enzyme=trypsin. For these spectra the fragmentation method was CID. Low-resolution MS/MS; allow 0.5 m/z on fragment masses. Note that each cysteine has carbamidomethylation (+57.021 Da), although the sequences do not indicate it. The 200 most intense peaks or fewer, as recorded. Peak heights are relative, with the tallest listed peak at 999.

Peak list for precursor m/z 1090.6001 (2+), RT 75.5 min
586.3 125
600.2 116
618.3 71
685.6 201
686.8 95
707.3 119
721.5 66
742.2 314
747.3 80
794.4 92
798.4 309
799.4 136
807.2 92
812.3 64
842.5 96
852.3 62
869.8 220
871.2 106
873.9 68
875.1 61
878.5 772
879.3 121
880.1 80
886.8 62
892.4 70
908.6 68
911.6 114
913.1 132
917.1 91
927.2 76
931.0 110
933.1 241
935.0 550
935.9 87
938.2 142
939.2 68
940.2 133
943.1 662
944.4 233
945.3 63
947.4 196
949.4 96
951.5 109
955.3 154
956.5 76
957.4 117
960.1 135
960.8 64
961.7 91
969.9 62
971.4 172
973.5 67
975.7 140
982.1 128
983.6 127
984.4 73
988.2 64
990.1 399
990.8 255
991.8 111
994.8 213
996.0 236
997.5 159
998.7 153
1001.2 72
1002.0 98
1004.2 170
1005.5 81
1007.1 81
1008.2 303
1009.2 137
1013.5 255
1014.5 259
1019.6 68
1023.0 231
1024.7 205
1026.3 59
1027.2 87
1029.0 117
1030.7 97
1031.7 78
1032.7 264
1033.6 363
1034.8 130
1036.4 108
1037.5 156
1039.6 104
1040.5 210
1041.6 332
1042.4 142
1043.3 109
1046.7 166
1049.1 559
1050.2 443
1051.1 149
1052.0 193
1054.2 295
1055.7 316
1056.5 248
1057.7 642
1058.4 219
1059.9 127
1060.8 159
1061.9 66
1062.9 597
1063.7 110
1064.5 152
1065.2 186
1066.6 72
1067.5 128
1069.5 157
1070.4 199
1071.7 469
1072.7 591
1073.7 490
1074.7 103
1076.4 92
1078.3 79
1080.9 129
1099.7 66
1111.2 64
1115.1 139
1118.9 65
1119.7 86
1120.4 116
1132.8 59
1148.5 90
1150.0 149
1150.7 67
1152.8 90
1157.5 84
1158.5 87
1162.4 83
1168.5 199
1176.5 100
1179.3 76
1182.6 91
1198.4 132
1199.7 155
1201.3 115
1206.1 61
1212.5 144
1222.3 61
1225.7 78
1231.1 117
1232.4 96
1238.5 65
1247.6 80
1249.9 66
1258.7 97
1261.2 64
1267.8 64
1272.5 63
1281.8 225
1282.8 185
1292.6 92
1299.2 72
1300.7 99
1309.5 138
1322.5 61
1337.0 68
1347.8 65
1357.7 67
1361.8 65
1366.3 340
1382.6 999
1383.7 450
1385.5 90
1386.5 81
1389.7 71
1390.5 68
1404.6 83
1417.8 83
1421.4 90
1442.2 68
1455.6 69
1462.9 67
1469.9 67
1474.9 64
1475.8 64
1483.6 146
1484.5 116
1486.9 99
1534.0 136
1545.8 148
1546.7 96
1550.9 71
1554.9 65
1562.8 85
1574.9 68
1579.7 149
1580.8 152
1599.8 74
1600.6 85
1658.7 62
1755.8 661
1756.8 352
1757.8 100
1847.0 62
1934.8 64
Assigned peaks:
707.3  y7
794.4  y8
1157.5  y11
1382.6  y13
1545.8  y14
1658.7  y15
1755.8  y16
878.5  y16 2+
935.0  y17 2+
798.4  b7
1574.9  b14
799.4  b7 iso1
1383.7  y13 iso1
1546.7  y14 iso1
1756.8  y16 iso1
Top hit: LVVLPLYPQYSISTSGSSIR [0.90]
Modified residues: none | Molecular formula: C100H162N24O30 | Precursor error: -1.5 ppm | Bonds covered: 9 of 19 | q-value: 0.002 | Precursor neutral mass: 2179.186 Da